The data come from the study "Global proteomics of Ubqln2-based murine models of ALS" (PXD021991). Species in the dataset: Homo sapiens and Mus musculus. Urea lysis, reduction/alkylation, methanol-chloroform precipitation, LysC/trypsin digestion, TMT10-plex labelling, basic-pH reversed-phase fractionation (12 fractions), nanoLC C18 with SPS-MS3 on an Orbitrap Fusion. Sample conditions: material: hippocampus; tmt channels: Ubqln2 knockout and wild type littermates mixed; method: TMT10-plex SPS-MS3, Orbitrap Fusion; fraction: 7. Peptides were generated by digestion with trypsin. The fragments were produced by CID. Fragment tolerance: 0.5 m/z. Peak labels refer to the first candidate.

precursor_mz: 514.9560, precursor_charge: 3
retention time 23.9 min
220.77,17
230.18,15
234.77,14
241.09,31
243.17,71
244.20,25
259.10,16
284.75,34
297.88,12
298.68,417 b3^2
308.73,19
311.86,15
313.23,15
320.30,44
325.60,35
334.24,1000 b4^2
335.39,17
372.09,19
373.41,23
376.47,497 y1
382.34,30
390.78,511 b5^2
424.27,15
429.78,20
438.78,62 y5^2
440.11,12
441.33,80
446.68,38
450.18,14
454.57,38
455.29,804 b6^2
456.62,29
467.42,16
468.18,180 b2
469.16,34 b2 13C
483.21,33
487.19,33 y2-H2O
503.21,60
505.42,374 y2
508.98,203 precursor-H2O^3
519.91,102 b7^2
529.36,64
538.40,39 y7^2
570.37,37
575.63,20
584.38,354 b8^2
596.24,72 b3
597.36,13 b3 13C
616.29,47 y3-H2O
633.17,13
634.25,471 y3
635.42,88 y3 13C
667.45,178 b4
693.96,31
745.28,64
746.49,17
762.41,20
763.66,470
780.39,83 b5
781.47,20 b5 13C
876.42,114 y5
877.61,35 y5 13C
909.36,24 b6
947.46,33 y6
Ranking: {"(+229.16)-THQALEEEK(+229.16)": "99%"}
Modifications: a TMT 6/10/11-plex tag on the N-terminus and a TMT 6/10/11-plex tag on K9; Molecular formula: C61[13C]8H113N15[15N]2O22; Precursor mass error: +0.4 ppm; Share of listed intensity explained: 79%; Bond coverage: 7 of 8; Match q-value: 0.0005; Neutral mass: 1541.846 Da